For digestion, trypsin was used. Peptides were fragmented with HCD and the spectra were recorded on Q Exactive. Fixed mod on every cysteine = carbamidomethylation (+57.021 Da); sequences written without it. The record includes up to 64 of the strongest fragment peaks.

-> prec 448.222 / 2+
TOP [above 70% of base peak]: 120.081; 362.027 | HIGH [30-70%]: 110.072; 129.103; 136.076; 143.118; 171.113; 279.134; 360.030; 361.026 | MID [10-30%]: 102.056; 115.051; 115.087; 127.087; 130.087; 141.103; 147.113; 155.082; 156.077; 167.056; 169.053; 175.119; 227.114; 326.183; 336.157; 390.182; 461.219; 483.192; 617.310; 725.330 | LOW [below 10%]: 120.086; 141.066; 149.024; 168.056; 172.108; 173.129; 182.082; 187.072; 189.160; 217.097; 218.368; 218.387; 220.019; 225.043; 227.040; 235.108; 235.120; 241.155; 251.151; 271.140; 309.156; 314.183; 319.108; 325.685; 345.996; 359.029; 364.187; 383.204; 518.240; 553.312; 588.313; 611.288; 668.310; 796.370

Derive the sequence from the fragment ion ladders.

The neutral mass calculated from the precursor m/z 448.222 and charge 2+ is 894.429 Da.

Reading from the C-terminal end, the y series starts at water plus a proton (19.018):
y1 182.082: +163.064 = Y
y2 279.134: +97.052 = P
y3 336.157: +57.023 = G
y4 483.192: +147.035 = M(+15.99)
y? 725.330: +242.138 = tentatively E + L/I, or K + N, order unknown
y? 796.370: +71.040 = A
Delta mass, final y ion to intact peptide (MH+): 99.07 = V

With a proton (1.007) as the starting point, the b ladder from the N-terminus reads:
b2 171.113: +170.106 = tentatively A + V, or G + L/I, order unknown
b? 617.310: +446.197 = unidentified residues
From the last b ion up to MH+ less water: 260.12 = tentatively L/I + M(+15.99), or P + Y, order unknown

Result: VA<gap 242.138>M[Oxidation]GPY, incomplete where a mass is shown.

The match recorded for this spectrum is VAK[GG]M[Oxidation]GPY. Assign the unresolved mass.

Gap 242.138 -> K[GG] (242.138)
The peptide's calculated mass is 894.427 Da.

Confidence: near certain
Peak identities: 182.082 [y1 +Y] | 279.134 [y2 +P] | 336.157 [y3 +G] | 483.192 [y4 +M[Oxidation]] | 725.330 [y5 +K[GG]] | 796.370 [y6 +A] | 171.113 [b2 +VA] | 617.310 [b5 +K[GG]M[Oxidation]G] | 309.156 [b5++] | 553.312 [b5-CH4SO] | 143.118 [a2] | 461.219 [internal AK[GG]M[Oxidation]] | 518.240 [internal AK[GG]M[Oxidation]G] | 136.076 [Imm-Y]